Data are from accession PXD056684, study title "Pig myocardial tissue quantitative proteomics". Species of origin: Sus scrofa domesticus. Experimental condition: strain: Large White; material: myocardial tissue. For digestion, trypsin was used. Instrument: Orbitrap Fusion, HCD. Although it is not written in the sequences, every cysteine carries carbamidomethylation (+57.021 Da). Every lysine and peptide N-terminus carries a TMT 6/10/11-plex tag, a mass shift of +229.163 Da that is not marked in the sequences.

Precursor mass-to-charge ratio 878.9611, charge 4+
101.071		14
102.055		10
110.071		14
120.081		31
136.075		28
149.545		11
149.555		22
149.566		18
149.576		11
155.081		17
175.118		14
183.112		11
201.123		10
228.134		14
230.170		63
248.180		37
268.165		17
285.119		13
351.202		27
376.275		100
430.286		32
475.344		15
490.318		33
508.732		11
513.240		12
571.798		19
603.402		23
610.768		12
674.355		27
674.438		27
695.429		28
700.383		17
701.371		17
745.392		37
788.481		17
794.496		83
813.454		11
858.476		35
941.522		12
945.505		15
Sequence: SLEDALSQSAYITQQAIVAQNAAVQAVTAHAN (prob. 60%)
Precursor neutral mass: 3511.815 Da
Peak identities: {"101.071": "Q immonium", "102.055": "E immonium", "110.071": "H immonium", "136.075": "Y immonium", "230.170": "tag ion", "430.286": "b2", "513.240": "y5", "674.355": "b4", "745.392": "b5", "858.476": "b6", "945.505": "b7"}